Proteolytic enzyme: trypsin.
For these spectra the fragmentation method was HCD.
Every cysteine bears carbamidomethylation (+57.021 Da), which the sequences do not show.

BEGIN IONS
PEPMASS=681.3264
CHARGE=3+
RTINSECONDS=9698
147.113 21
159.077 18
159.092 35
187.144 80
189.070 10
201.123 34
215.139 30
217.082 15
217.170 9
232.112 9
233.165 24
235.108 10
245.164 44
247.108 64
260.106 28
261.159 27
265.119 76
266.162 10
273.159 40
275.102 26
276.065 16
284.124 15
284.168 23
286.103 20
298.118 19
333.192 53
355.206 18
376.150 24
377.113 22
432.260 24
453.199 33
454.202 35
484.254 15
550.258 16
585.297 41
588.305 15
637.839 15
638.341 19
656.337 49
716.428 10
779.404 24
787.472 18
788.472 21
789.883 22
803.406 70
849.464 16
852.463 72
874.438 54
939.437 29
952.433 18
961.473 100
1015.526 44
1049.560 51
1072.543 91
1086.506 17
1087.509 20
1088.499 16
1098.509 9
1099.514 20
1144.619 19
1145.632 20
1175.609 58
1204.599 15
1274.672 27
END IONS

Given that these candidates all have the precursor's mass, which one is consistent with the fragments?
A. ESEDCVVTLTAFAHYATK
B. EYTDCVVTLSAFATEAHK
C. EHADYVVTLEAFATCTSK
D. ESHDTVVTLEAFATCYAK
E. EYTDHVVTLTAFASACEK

B, EYTDCVVTLSAFATEAHK.

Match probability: 99%
Peak assignments: 147.113 (y1+), 265.119 (a2+), 266.162 (y2-H2O+), 275.102 (b2-H2O+), 284.168 (y2+), 355.206 (y3+), 376.150 (b3-H2O+), 377.113 (internal TDC), 484.254 (y4+), 585.297 (y5+), 588.305 (y11++), 637.839 (y12++), 638.341 (y12++ isotope), 656.337 (y6+), 803.406 (y7+), 874.438 (y8+), 961.473 (y9+), 1175.609 (y11+), 1274.672 (y12+)